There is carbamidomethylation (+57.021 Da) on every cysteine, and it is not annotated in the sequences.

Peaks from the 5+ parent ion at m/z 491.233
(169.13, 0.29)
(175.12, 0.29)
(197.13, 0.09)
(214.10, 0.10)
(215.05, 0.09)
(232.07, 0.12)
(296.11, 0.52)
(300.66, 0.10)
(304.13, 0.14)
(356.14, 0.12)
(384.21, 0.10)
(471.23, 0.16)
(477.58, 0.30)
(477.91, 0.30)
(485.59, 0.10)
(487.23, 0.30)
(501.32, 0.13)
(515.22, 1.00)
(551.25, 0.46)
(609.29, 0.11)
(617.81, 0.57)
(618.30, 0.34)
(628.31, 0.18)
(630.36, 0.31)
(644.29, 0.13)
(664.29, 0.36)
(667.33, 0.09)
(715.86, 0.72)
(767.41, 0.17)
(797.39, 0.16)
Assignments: 175.12 = y1 +R | 501.32 = y5 | 630.36 = y6 +E | 767.41 = y7 +H | 384.21 = y7(2+) | 617.81 = y11(2+) | 667.33 = y12(2+) +V | 715.86 = y13(2+) +P | 477.58 = y13(3+) | 797.39 = y14(2+) +Y | 515.22 = b5 | 628.31 = b6 +I | 609.29 = y11-NH3(2+) | 551.25 = b10-H2O(2+) | 644.29 = b12-H2O(2+) | 487.23 = a5 | 169.13 = int(PV-CO) | 197.13 = int(PV) | 232.07 = int(AC) | 477.91 = y13(3+) M+1
Proposed sequence: GRDGEIACYPVSENHHEGGVLR
P(correct): 0.90
Monoisotopic mass: 2451.1350 Da; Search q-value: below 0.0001; Protein match: N5-carboxyaminoimidazole ribonucleotide synthase (purK, A0A0H3CBG8); Position in protein: 200-221; Precursor neutral mass: 2451.129 Da

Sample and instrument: organism=Caulobacter vibrioides. Formaldehyde-crosslinked cells grown in M2G with xylose were lysed (French press, Triton X-100), anti-FLAG magnetic bead pull-down, on-bead trypsin digestion, C18 cleanup, LC-MS/MS on Q Exactive Plus. Sample conditions: strain: NA1000 derivative; material: cells; extract: anti-FLAG co-immunoprecipitation after formaldehyde crosslinking. The proteins underwent trypsin digestion. Fragmentation: HCD; instrument: Q Exactive Plus.